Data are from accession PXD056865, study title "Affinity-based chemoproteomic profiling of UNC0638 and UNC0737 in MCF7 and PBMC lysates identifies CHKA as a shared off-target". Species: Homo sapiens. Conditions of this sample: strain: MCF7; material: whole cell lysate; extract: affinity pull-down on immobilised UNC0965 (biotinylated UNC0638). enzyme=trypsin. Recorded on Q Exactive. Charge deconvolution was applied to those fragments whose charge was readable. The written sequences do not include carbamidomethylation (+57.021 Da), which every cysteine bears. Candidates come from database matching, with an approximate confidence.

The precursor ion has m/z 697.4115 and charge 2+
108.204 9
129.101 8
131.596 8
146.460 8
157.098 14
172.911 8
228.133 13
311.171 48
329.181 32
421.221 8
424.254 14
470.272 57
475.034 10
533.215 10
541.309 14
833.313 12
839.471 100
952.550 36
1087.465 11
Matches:
  (carb)-LATLLGLQAPPTR [probable]
Modified residues: carbamylation on the N-terminus
Formula: C62H108N18O18
Monoisotopic mass: 1392.8089 Da
Explained intensity: 80%
Cleavages seen: 7 of 12
From protein: Eukaryotic translation initiation factor 3 subunit A (EIF3A, Q14152)
Protein positions: 355-367
Organism: Homo sapiens
Residues the ladder does not order: G6-Q8, P10-R13
Fragment ions: {"a1": 129.101, "b1": 157.098, "b2": 228.133, "b3-H2O": 311.171, "b3": 329.181, "b4-H2O": 424.254, "y4": 470.272, "y5": 541.309, "y8": 839.471, "y9": 952.550}